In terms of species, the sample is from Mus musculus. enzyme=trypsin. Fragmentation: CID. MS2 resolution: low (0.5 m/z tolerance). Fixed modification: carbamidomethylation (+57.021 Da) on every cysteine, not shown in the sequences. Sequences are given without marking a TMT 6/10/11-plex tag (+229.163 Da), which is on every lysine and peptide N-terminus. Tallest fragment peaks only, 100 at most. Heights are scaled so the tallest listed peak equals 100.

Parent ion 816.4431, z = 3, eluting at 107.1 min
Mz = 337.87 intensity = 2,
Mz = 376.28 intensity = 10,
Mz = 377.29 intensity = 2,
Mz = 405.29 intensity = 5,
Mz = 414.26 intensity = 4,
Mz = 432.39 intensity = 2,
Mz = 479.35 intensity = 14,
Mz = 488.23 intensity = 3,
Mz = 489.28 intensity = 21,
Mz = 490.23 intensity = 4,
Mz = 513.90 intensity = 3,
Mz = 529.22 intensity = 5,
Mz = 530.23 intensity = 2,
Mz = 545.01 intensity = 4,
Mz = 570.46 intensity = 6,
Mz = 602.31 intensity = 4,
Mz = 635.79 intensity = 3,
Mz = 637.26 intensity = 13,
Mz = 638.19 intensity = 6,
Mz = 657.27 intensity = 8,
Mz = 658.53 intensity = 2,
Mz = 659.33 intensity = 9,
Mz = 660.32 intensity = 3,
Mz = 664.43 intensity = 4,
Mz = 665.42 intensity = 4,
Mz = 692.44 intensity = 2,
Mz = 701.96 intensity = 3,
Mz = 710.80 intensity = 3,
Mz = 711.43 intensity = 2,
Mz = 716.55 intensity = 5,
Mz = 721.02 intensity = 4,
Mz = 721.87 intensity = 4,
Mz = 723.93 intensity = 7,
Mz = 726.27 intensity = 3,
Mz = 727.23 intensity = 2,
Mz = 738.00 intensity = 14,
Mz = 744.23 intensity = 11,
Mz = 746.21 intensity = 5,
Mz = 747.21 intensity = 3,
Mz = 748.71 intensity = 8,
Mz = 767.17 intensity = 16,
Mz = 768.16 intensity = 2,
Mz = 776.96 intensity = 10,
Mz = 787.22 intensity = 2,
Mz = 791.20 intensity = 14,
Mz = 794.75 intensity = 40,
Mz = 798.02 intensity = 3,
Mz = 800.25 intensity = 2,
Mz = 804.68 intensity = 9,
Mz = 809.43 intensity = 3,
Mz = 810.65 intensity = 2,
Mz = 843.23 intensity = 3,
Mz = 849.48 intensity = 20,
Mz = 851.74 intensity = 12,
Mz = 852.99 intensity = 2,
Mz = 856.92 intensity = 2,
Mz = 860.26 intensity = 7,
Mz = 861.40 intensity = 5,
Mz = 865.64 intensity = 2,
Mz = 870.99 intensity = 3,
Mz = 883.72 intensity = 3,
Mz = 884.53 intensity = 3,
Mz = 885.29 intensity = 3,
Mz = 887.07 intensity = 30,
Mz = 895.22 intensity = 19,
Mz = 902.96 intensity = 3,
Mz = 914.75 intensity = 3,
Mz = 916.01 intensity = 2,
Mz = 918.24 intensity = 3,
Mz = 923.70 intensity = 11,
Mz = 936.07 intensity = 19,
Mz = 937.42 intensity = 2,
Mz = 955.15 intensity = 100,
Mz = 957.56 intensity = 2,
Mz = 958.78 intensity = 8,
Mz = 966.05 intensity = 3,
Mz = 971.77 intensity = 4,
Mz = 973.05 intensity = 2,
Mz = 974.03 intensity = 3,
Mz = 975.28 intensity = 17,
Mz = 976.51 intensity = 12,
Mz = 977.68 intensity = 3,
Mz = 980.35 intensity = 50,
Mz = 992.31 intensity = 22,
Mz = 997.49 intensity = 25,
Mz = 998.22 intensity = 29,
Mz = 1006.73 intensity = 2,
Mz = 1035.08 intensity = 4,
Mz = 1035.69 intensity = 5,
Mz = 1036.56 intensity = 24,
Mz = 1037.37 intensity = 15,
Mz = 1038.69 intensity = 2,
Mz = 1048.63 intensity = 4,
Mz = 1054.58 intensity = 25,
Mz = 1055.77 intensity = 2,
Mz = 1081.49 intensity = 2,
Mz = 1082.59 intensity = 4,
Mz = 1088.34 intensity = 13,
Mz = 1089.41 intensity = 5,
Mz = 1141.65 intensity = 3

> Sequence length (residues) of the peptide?
17 residues long.

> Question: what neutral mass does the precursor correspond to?
The m/z less the proton mass (1.00728), all multiplied by 3, is 2446.307 Da.

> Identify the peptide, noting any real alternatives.
HFFSDYLMGFINSGILK (99%)

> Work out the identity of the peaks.
980.35 (b(15)²⁺) | 794.75 (b(11)²⁺) | 1036.56 (b(16)²⁺) | 489.28 (y(2)) | 895.22 (b(13)²⁺) | 738.00 (b(10)²⁺) | 851.74 (b(12)²⁺) | 923.70 (b(14)²⁺) | 376.28 (y(1)) | 659.33 (y(4)) | 490.23 (y(2)+i) | 602.31 (y(3)) | 660.32 (y(4)+i) | 377.29 (y(1)+i)

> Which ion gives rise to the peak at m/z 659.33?
m/z: 659.33 | Ion: y(4) | Description: the last 4 residues (GILK), charge 1+

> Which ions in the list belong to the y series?
y1, y2, y3 and y4.